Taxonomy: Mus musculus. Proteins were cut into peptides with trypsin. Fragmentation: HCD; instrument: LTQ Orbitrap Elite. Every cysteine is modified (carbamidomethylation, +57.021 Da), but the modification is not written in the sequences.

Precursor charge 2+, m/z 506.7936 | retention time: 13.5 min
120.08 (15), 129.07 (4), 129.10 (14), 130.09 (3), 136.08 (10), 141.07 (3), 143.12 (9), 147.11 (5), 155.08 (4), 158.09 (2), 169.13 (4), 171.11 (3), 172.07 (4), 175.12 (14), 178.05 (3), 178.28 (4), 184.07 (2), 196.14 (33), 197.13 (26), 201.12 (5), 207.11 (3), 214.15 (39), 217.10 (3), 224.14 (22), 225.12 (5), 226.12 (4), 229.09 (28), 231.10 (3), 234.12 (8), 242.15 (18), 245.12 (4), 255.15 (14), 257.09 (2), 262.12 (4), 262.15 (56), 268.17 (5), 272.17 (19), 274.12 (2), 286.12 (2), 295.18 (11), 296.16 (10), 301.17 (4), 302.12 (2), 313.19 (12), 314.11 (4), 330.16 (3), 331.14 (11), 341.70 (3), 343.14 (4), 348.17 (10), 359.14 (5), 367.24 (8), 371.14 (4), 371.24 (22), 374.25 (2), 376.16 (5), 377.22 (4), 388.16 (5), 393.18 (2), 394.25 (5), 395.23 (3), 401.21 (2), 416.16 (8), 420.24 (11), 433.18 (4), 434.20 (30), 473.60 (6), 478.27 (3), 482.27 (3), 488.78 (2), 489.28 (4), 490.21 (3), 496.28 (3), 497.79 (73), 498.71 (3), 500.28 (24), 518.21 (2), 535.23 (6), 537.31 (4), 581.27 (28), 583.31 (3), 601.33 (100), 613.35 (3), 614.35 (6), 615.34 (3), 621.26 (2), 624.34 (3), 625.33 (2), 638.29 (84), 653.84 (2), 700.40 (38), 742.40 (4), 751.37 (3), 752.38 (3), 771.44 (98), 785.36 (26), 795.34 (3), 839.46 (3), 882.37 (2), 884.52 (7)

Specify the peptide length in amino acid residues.
Number of residues: 9.

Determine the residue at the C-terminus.
R (arginine).

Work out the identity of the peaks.
y(1) at 175.12, y(2) at 272.17, y(3) at 371.24, y(4) at 500.28, y(5) at 601.33, y(5)++ at 301.17, y(6) at 700.40, y(7) at 771.44, y(8) at 884.52, b(2) at 242.15, b(3) at 313.19, y(1)-NH3 at 158.09, y(2)-NH3 at 255.15, y(4)-H2O at 482.27, y(5)-H2O at 583.31, y(6)-H2O++ at 341.70, y(7)-H2O++ at 377.22, b(2)-H2O at 224.14, b(2)-NH3 at 225.12, b(3)-H2O at 295.18, b(3)-NH3 at 296.16, b(4)-H2O at 394.25, b(4)-NH3 at 395.23, b(5)-NH3 at 496.28, b(6)-H2O at 624.34, a(2) at 214.15, parent-H2O++ at 497.79, AV-CO internal at 143.12, VP-CO internal at 169.13, AV internal at 171.11, VP internal at 197.13, VT internal at 201.12, TE internal at 231.10, VTE internal at 330.16, AVTE internal at 401.21

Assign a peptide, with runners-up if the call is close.
QLAVTEVPR
Reliability: 0.99
Alternative assignments: n/a
Probably mixed in: GGNFGFGDSR, 2+, precursor 507.23. Ions: b(3) at 229.09, y(2) at 262.15, b(4) at 376.16, b(5) at 433.18, y(4) at 434.20, y(5) at 581.27, y(6) at 638.29, y(7) at 785.36